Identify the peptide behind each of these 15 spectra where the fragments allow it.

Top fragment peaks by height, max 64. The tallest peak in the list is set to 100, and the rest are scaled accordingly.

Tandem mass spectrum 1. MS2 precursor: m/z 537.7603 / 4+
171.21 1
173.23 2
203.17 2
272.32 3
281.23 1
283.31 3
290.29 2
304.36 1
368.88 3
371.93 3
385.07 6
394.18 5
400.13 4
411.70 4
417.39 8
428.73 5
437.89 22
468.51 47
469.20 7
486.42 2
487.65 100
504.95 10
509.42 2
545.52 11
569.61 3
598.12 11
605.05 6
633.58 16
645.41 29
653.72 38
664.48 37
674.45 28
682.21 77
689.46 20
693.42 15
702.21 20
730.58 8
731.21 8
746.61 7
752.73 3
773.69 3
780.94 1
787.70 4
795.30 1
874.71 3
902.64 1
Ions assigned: -
Likeliest peptide: unknown
Measured neutral mass: 2147.012 Da

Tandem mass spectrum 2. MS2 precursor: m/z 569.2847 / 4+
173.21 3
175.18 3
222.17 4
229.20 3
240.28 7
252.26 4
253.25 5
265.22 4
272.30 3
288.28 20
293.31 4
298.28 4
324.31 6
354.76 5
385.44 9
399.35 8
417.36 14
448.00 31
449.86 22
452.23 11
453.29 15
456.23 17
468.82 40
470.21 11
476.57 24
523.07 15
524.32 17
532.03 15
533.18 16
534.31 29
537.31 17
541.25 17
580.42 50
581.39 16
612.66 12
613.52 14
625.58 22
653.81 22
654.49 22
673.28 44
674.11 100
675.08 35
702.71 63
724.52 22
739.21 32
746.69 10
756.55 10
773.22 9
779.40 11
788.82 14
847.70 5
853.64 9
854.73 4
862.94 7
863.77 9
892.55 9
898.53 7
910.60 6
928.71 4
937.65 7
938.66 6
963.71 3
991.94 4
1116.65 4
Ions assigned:
175.18 y1 +R
288.28 y2 +L
417.36 y3 +E
580.42 y4 +Y
354.76 y5++ +K
448.00 y6++ +W
653.81 y9++ +PEE(+57.02)
702.71 y10++ +P
468.82 y10+++
862.94 y13++ +LAH
673.28 y15+++ +YE
523.07 b12+++
240.28 b2-H2O
524.32 b9-H2O++
533.18 b9++ or b4-NH3
581.39 y4 isotope
Likeliest peptide: EKYELAHPPEE(+57.02)WKYELR
Estimated probability: 0.30
Lower-ranked matches: EKYELAH(+57.02)PPEEWKYELR, probability 0.20; EKYELAHPPE(+57.02)EWKYELR, probability 0.15
The fragments leave the site open.
Measured neutral mass: 2273.110 Da

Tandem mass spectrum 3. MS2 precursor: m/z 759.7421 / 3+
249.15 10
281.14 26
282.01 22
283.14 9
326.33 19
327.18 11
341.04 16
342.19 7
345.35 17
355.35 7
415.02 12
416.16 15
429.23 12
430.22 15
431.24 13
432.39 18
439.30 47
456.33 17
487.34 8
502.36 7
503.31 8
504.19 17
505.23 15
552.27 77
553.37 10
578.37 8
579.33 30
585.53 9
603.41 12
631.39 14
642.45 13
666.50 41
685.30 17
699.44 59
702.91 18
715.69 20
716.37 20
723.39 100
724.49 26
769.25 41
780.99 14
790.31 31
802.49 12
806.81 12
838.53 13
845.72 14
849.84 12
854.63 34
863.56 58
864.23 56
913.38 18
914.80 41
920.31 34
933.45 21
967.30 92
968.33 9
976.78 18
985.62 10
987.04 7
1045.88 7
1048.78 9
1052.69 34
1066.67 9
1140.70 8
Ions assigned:
345.35 y3 +GLR
432.39 y4 +S
579.33 y5 +F
666.50 y6 +S
723.39 y7 +G
1066.67 y10 +ETL
790.31 y16++
863.56 y17++ +F
920.31 y18++ +L
976.78 y19++ +L
326.33 b3 +(+26.02)-LGE
439.30 b4 +L
552.27 b5 +L
699.44 b6 +F
806.81 b16++
849.84 b17++ +S
967.30 b19++ +FS
769.25 b15-H2O++
914.80 b18-H2O++
553.37 b5 isotope
724.49 y7 isotope
Likeliest peptide: (+26.02)-LGELLFPSSLAGETLGSFSGLR
Estimated probability: 0.40
Measured neutral mass: 2276.204 Da

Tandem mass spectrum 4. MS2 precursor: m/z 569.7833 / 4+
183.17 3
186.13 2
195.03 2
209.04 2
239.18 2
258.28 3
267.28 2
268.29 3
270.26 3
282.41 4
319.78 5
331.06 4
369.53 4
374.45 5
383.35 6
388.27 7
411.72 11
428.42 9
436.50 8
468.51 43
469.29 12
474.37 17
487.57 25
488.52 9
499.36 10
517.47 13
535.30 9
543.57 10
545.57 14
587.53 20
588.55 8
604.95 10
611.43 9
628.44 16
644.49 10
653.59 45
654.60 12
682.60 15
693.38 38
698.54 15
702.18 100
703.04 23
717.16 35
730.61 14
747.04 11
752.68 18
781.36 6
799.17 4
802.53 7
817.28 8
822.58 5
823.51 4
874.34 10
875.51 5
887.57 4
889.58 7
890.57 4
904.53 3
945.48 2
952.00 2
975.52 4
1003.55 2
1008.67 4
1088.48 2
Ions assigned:
428.42 y4
499.36 y5 +A
628.44 y6 +E
822.58 y8 +GH
411.72 y8++
1008.67 y10 +GE
604.95 y12++ +AE
653.59 y13++ +P
702.18 y14++ +P
468.51 y14+++
752.68 y15++ +T
817.28 y16++ +E
186.13 b1 +(+57.02)-K
874.34 b8
889.58 b17++
239.18 b2-H2O
644.49 b6 or y13-H2O++
875.51 b8 isotope
Likeliest peptide: (+57.02)-KASGDKETPPAEGEGHEAPIAK
Estimated probability: 0.20
Lower-ranked matches: KASGD(+57.02)KETPPAEGEGHEAPIAK, probability 0.15; K(+57.02)ASGDKETPPAEGEGHEAPIAK, probability 0.15; KASGDK(+57.02)ETPPAEGEGHEAPIAK, probability 0.10
The fragments leave the site open.
Measured neutral mass: 2275.104 Da

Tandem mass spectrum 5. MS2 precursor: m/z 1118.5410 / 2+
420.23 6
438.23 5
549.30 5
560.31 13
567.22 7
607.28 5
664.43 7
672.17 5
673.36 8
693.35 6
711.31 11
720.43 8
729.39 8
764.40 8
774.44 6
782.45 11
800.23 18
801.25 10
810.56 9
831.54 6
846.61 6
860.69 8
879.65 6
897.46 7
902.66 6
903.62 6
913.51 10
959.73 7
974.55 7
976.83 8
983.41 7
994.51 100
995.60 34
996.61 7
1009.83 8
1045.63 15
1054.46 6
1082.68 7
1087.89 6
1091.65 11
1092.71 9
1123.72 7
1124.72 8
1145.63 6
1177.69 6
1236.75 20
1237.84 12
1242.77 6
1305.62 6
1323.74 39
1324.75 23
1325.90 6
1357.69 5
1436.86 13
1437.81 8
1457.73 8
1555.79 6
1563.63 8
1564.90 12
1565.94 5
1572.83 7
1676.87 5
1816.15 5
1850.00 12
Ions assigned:
560.31 y5
673.36 y6 +I
810.56 y7 +H
897.46 y8 +S
994.51 y9 +P
1123.72 y10 +E
1236.75 y11 +L
1323.74 y12 +S
1436.86 y13 +L
1564.90 y15 +GA
672.17 b7
729.39 b8 +G
800.23 b9 +A
913.51 b10 +L
1242.77 b13 +SLE
1563.63 b16 +PSH
1676.87 b17 +I
1045.63 b21++
879.65 y8-H2O
567.22 b6-H2O
711.31 b8-H2O
782.45 b9-H2O or b16++
801.25 b9 isotope
995.60 y9 isotope
1237.84 y11 isotope
1324.75 y12 isotope
1437.81 y13 isotope
1565.94 y15 isotope
Likeliest peptide: SGTTSESGALSLEPSHIGDLQK, carrying a sodium ion in place of a proton (+21.982 Da) at an undetermined site
Estimated probability: 0.90
Source protein: FMR1-interacting protein NUFIP2 (NUFIP2, Q7Z417)
Measured neutral mass: 2235.067 Da

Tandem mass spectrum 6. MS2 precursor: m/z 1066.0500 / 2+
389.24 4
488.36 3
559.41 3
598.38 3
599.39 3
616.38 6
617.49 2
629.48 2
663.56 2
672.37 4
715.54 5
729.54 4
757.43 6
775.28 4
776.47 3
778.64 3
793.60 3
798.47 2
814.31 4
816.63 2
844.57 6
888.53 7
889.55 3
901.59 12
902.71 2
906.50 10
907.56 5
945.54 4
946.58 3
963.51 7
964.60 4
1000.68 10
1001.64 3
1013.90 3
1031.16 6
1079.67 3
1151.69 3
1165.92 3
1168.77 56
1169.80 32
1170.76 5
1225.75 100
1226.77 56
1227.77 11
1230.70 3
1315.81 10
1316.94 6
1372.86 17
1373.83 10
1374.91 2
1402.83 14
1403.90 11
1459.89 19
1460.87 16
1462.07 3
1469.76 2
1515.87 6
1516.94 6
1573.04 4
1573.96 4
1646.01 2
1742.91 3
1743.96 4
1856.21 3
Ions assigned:
389.24 y3 +LEK
488.36 y4 +V
616.38 y5 +Q
715.54 y6 +V
901.59 y7 +E(+57.02)
1000.68 y8 +V
1225.75 y11 +PAG
1372.86 y12 +F
1459.89 y13 +S
1573.04 y14 +I
559.41 b5
672.37 b6 +I
906.50 b8 +SF
1230.70 b12
1515.87 b14 +E(+57.02)V
1742.91 b16 +QV
598.38 y5-H2O
599.39 y5-NH3
888.53 b8-H2O
617.49 y5 isotope
902.71 y7 isotope
907.56 b8 isotope
1001.64 y8 isotope
1226.77 y11 isotope
1373.83 y12 isotope
1460.87 y13 isotope
1516.94 b14 isotope
1573.96 y14 isotope
Likeliest peptide: VQDSEISFPAGVE(+57.02)VQVLEK
Estimated probability: 0.30
Lower-ranked matches: (+57.02)-VQDSEISFPAGVEVQVLEK, probability 0.20; VQDSE(+57.02)ISFPAGVEVQVLEK, probability 0.10; VQD(+57.02)SEISFPAGVEVQVLEK, probability 0.10
The fragments leave the site open.
Measured neutral mass: 2130.085 Da

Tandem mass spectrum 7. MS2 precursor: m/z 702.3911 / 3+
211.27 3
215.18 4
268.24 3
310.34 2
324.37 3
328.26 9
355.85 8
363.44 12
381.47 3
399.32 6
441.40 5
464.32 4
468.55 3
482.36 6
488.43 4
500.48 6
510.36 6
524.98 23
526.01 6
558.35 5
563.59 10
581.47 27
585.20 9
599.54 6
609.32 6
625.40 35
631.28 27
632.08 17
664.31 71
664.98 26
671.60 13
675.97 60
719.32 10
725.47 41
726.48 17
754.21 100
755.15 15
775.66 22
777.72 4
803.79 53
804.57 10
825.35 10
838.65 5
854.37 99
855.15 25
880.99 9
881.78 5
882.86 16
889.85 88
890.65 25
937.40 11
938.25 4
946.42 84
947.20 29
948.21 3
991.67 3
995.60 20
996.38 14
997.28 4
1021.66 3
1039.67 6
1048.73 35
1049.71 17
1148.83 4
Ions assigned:
725.47 y6
363.44 y6++
838.65 y7 +L
1048.73 y9 +PL
524.98 y9++
581.47 y10++ +I
754.21 y13++ +DET
803.79 y14++ +V
854.37 y15++ +T
889.85 y16++ +A
946.42 y17++ +L
631.28 y17+++
215.18 b2 +TL
328.26 b3 +L
399.32 b4 +A
500.48 b5 +T
599.54 b6 +V
310.34 b3-H2O
482.36 b5-H2O
825.35 b8-H2O
726.48 y6 isotope
1049.71 y9 isotope
Likeliest peptide: TLLATVDETIPLLPASTH(+57.02)R
Estimated probability: 0.70
Measured neutral mass: 2104.151 Da

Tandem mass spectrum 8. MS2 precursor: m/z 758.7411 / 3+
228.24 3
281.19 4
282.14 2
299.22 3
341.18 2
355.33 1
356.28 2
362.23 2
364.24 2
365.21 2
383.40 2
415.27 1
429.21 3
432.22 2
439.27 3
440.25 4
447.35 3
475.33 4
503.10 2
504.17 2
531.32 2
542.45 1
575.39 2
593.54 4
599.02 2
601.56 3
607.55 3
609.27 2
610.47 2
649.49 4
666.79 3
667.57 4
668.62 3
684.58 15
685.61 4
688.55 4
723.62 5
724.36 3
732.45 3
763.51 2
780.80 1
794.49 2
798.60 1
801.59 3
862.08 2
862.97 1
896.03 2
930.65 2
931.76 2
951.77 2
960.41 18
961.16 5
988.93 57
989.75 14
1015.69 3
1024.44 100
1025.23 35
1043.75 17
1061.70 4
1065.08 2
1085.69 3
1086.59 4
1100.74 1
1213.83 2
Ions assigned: -
Likeliest peptide: no reliable match
Measured neutral mass: 2273.201 Da

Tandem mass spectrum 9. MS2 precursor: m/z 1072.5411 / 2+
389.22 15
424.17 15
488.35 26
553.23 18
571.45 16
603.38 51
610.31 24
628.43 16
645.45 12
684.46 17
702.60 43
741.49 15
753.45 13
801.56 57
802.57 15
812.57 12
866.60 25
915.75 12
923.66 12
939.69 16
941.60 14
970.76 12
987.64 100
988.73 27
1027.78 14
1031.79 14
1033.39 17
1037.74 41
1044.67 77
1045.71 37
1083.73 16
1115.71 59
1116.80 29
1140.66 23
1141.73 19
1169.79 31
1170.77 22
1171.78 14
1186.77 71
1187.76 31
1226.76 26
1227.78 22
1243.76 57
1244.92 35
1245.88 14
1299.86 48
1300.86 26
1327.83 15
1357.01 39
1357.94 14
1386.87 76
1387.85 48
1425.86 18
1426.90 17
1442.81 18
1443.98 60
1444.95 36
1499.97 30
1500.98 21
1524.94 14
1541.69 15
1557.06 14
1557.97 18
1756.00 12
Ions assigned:
389.22 y3 +IEK
488.35 y4 +V
603.38 y5 +D
702.60 y6 +V
801.56 y7 +V
987.64 y8 +E(+57.02)
1044.67 y9 +G
1115.71 y10 +A
1243.76 y11 +Q
1357.01 y12 +L
1443.98 y13 +S
1557.06 y14 +L
1442.81 b13
1226.76 y11-NH3
1425.86 y13-H2O
571.45 b5-NH3
1140.66 b11-NH3
684.46 b6-NH3 or y6-H2O
1756.00 b16 or y16-NH3
802.57 y7 isotope
988.73 y8 isotope
1045.71 y9 isotope
1116.80 y10 isotope
1141.73 b11-NH3 isotope
1227.78 y11-NH3 isotope
1244.92 y11 isotope
1357.94 y12 isotope
1426.90 y13-H2O isotope
1444.95 y13 isotope
Likeliest peptide: QENSELSLQAGE(+57.02)VVDVIEK
Estimated probability: 0.30
Lower-ranked matches: QE(+57.02)NSELSLQAGEVVDVIEK, probability 0.20; (+57.02)-QENSELSLQAGEVVDVIEK, probability 0.10; QENSE(+57.02)LSLQAGEVVDVIEK, probability 0.10
The fragments leave the site open.
Measured neutral mass: 2143.068 Da

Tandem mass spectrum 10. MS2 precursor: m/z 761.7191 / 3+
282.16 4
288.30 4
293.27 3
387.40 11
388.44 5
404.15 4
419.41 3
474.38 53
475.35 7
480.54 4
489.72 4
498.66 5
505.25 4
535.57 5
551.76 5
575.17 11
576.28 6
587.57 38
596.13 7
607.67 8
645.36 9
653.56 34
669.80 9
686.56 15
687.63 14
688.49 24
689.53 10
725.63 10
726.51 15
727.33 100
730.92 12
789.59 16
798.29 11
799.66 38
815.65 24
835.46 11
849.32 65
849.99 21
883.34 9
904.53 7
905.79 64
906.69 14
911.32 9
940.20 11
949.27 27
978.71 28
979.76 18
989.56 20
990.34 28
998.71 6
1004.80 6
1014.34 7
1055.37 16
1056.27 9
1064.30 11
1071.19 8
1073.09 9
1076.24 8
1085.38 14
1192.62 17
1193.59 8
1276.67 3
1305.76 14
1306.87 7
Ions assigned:
288.30 y2 +IR
387.40 y3 +V
474.38 y4 +S
587.57 y5 +L
686.56 y6 +V
815.65 y7 +E
978.71 y8 +Y
688.49 b5
904.53 b7 +TD
1192.62 b9 +C(+57.02)Q
1305.76 b10 +I
653.56 b10++
799.66 b12++ +YE
849.32 b13++ +V
905.79 b14++ +L
949.27 b15++ +S
998.71 b16++ +V
1055.37 b17++ +I
282.16 b2-H2O
940.20 b15-H2O++
419.41 a3
789.59 b6 or y13-H2O++
475.35 y4 isotope
689.53 b5 isotope
979.76 y8 isotope
1193.59 b9 isotope
1306.87 b10 isotope
Likeliest peptide: (+27.99)-DRFQLTDC(+57.02)QIYEVLSVIR
Estimated probability: 0.80
Measured neutral mass: 2282.135 Da

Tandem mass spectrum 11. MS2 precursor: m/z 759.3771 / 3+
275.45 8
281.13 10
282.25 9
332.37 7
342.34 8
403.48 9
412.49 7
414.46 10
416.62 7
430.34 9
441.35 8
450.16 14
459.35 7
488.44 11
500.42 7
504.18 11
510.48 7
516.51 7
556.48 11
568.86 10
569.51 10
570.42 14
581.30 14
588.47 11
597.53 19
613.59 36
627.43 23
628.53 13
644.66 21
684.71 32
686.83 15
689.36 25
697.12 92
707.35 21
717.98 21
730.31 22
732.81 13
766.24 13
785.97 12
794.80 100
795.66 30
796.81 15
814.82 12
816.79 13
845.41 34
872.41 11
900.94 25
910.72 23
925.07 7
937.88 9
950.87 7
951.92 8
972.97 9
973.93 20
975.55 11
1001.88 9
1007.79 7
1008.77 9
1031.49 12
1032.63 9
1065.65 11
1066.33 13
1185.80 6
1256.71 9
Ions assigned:
332.37 y2 +K(+57.02)K
403.48 y3 +A
516.51 y4 +I
613.59 y5 +P
684.71 y6 +A
950.87 y8 +HE
1007.79 y9 +G
597.53 y11++ +GE
697.12 y13++ +AE
794.80 y15++ +PP
845.41 y16++ +T
973.93 y18++ +KE
1031.49 y19++ +D
459.35 b5
588.47 b6 +E
689.36 b7 +T
732.81 b15++
937.88 b19++
441.35 b5-H2O
570.42 b6-H2O
1065.65 b21++ or b11-H2O
Likeliest peptide: ASGDKETPPAEGEGHEAPIAK(+57.02)K
Estimated probability: 0.65
Measured neutral mass: 2275.109 Da

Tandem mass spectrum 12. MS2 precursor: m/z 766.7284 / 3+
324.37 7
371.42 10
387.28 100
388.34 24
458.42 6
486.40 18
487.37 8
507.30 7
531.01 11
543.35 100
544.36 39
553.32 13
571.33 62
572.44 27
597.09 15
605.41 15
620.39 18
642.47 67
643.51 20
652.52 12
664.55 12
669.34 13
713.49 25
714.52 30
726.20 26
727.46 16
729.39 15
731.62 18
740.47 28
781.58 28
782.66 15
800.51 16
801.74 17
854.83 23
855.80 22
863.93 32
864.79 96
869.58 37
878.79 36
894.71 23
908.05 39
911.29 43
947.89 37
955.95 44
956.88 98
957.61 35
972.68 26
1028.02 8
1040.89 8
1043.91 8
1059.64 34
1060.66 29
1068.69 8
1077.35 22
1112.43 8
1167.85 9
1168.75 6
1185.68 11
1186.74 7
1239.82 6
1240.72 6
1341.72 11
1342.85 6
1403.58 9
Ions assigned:
387.28 y3 +PDR
486.40 y4 +V
543.35 y5 +G
642.47 y6 +V
713.49 y7 +A
800.51 y8 +S
972.68 y10 +N(+0.98)G
1059.64 y11 +S
864.79 y17++
371.42 b3 +KEI
458.42 b4 +S
571.33 b5 +L
781.58 b7 +PI
894.71 b8 +L
1168.75 b10 +C(+57.02)N
1239.82 b11 +A
620.39 b11++
878.79 b17++
956.88 b19++ +GV
553.32 b5-H2O
869.58 b17-H2O++
388.34 y3 isotope
487.37 y4 isotope
544.36 y5 isotope
572.44 b5 isotope
643.51 y6 isotope
782.66 b7 isotope
1060.66 y11 isotope
Likeliest peptide: KEISLPILC(+57.02)NASN(+0.98)GSAVGVPDR
Estimated probability: 0.95
Modifications: carbamidomethylation on C9 and deamidation on N13
Bonds covered: 14 of 21
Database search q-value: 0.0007
Source protein: SH3 and PX domain-containing protein 2A (SH3PXD2A, Q5TCZ1)
Measured neutral mass: 2297.163 Da

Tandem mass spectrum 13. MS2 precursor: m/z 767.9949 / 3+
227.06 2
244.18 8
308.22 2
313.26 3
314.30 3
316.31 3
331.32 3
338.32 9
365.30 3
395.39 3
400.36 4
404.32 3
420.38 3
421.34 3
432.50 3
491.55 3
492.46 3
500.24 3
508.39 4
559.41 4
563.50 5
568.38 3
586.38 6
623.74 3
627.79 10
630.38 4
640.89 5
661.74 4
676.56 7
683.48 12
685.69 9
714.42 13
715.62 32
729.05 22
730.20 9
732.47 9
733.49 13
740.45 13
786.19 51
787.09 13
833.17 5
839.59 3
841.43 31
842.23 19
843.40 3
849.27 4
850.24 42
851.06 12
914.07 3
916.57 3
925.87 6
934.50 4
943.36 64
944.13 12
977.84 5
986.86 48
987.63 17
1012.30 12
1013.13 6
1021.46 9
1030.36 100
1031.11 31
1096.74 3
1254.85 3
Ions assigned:
432.50 y3 +QER
683.48 y5 +GH(+57.02)
740.45 y6 +G
839.59 y7 +V
420.38 y7++
1096.74 y9 +QE
1254.85 y11 +AS
627.79 y11++
685.69 y12++ +D
729.05 y13++ +S
786.19 y14++ +N
850.24 y15++ +Q
943.36 y16++ +W
986.86 y17++ +S
1030.36 y18++ +S
244.18 b2 +DQ
331.32 b3 +S
313.26 b3-H2O
400.36 b4-H2O
586.38 b5-H2O
714.42 b6-H2O
732.47 b6 or b13++
Likeliest peptide: DQSSWQNSDASQEVGGH(+57.02)QER
Estimated probability: 0.50
Lower-ranked matches: DQSSWQNSDASQEVGGHQE(+57.02)R, probability 0.20
The fragments leave the site open.
Measured neutral mass: 2300.963 Da

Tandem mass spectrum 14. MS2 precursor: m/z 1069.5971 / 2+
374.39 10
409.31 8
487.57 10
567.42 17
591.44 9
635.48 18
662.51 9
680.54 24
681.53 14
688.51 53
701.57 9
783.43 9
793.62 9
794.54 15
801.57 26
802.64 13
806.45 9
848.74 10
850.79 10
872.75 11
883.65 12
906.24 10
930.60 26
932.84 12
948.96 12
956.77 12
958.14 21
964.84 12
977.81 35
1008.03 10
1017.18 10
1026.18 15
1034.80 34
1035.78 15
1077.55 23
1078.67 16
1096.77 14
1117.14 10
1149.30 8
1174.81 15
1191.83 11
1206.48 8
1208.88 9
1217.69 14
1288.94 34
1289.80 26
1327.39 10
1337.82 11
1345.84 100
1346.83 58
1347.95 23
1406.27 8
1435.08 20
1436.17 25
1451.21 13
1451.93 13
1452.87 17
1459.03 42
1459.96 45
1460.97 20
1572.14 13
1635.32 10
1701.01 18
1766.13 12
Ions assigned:
374.39 y3 +LNK
487.57 y4 +L
688.51 y6 +SN
801.57 y7 +I
930.60 y8 +E
1174.81 y10 +IM
1288.94 y11 +N
1345.84 y12 +G
1459.03 y13 +I
1701.01 y15 +EI
977.81 y18++ +GPV
567.42 b6
680.54 b7 +I
793.62 b8 +I
1208.88 b12
1337.82 b13 +E
662.51 b7-H2O
1191.83 b12-NH3
802.64 y7 isotope
1289.80 y11 isotope
1346.83 y12 isotope
1459.96 y13 isotope
Likeliest peptide: LAGPVEIIGNIMEISNLLNK
Estimated probability: 0.99
Modifications: none
Bonds covered: 12 of 19
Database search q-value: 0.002
Source protein: SH3 and PX domain-containing protein 2A (SH3PXD2A, Q5TCZ1)
Measured neutral mass: 2137.180 Da

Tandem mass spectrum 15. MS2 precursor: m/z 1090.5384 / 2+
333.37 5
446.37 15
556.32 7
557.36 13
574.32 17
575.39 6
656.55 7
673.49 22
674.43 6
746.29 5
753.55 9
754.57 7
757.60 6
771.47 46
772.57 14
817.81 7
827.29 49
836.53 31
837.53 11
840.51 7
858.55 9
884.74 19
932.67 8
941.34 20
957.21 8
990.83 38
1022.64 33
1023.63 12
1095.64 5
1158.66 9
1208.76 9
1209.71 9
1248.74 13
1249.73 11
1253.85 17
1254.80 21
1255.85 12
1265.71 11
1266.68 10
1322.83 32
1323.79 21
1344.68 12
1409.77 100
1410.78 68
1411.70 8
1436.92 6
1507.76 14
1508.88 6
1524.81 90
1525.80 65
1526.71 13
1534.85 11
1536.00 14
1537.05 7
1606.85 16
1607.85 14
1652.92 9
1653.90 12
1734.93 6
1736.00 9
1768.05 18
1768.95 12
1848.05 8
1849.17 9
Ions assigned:
333.37 y3 +GEK
446.37 y4 +I
574.32 y5 +Q
673.49 y6 +V
836.53 y7 +Y
1022.64 y8 +W
1208.76 y9 +W
1265.71 y10 +G
1322.83 y11 +G
1409.77 y12 +S
1524.81 y13 +N(+0.98)
1652.92 y14 +K
827.29 y14++
1768.05 y15 +D
884.74 y15++
941.34 y16++ +I
990.83 y17++ +V
771.47 b7
858.55 b8 +S
1158.66 b11 +GGW
1344.68 b12 +W
1507.76 b13 +Y
1606.85 b14 +V
1734.93 b15 +Q
1848.05 b16 +I
556.32 y5-H2O
557.36 y5-NH3
1248.74 y10-NH3
753.55 b7-H2O
840.51 b8-H2O
575.39 y5 isotope
674.43 y6 isotope
772.57 b7 isotope
837.53 y7 isotope
1023.63 y8 isotope
1209.71 y9 isotope
1249.73 y10-NH3 isotope
1266.68 y10 isotope
1323.79 y11 isotope
1410.78 y12 isotope
1508.88 b13 isotope
1525.80 y13 isotope
1607.85 b14 isotope
1768.95 y15 isotope
1849.17 b16 isotope
Likeliest peptide: AEVIDKN(+0.98)SGGWWYVQIGEK
Estimated probability: 0.99
Modifications: deamidation on N7
Bonds covered: 15 of 18
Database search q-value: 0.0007
Source protein: SH3 and PX domain-containing protein 2A (SH3PXD2A, Q5TCZ1)
Measured neutral mass: 2179.062 Da

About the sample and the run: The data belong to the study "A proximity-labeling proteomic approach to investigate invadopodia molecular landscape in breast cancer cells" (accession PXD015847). The sample was taken from Homo sapiens. BioID proximity biotinylation was used to map the in-cell neighbours of the invadopodia protein Tks5 in MDA-MB-231 breast cancer cells seeded on gelatin. Biotinylated proteins captured from cells expressing full-length Tks5-BirA*, PX-domain-deleted Tks5-BirA* (short form, not localized to invadopodia) or BirA* alone were compared by label-free quantification, with biological duplicates each injected three times. The protease used was trypsin. Which instrument? LTQ Orbitrap Velos. Expect fragment mass errors of up to 0.5 m/z.